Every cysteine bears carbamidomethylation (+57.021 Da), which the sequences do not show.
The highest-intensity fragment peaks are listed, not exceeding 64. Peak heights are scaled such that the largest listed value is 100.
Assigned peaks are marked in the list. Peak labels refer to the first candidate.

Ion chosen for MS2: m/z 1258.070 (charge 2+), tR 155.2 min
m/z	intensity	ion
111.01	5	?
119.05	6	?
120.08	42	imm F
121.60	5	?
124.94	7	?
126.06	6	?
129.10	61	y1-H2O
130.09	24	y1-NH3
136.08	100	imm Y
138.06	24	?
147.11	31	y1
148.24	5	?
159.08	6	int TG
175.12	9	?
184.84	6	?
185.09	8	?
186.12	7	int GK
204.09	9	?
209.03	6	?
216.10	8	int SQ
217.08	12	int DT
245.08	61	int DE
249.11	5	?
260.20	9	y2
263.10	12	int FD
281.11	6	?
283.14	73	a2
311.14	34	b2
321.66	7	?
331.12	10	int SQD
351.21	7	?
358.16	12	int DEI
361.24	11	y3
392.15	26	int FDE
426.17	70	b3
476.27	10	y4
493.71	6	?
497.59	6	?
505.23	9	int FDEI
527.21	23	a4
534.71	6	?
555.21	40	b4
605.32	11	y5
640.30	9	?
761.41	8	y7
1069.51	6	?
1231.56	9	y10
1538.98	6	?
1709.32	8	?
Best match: YFDEISQDTGKYCFGVEDTLK
Probability: 0.99
Mods: only the fixed ones
Theoretical neutral mass: 2514.1261 Da
Explained intensity: 81%
Organism: Homo sapiens
Precursor neutral mass: 2514.125 Da
Order not fixed by the main ion series: Y1-F2, I5-K11, Y12-F14, G15-V16

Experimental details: Sample species: Homo sapiens. The sample: strain: HUVEC (primary human umbilical vein endothelial cells); material: endothelial cells; extract: cytoplasmic protein fraction; treatment: untreated control; method: Q Exactive, data-dependent acquisition, label-free. The protease used was trypsin. Tandem mass spectra were obtained by HCD.